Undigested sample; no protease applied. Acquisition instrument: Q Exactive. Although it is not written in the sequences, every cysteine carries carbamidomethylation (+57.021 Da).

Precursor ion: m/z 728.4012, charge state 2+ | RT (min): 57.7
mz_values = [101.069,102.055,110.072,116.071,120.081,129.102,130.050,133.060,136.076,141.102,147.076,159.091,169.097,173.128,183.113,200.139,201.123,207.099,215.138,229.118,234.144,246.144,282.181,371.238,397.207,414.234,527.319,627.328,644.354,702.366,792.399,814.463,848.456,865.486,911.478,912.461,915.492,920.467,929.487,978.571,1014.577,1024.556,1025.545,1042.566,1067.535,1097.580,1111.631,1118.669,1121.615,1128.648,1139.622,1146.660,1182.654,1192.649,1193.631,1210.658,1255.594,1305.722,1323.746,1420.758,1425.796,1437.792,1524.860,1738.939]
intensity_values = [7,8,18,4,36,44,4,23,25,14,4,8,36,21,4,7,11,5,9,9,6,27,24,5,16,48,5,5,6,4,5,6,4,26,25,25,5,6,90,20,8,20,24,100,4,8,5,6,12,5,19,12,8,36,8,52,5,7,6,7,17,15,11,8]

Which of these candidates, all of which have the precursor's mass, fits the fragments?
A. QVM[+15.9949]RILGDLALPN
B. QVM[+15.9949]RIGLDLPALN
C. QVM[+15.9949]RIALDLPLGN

Candidate B. Per candidate, the matched b and y ions number 8 for A, 11 for B and 3 for C.

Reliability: 99%
Peak identities: 133.06 y1 | 246.14 y2 | 414.23 y4 | 527.32 y5 | 644.35 b5 | 814.46 b7 | 929.49 b8 | 1042.57 b9 | 1139.62 b10 | 1210.66 b11 | 1323.75 b12 | 229.12 y2-17 | 397.21 y4-17 | 627.33 b5-17 | 865.49 b8-64 | 911.48 b8-18 | 912.46 b8-17 | 978.57 b9-64 | 1024.56 b9-18 | 1025.55 b9-17 | 1121.62 b10-18 | 1146.66 b11-64 | 1192.65 b11-18 | 1193.63 b11-17 | 1305.72 b12-18 | 101.07 a1 | 200.14 a2 | 1014.58 a9 | 1111.63 a10 | 141.10 int(PA-28) | 169.10 int(PA) | 282.18 int(LPA)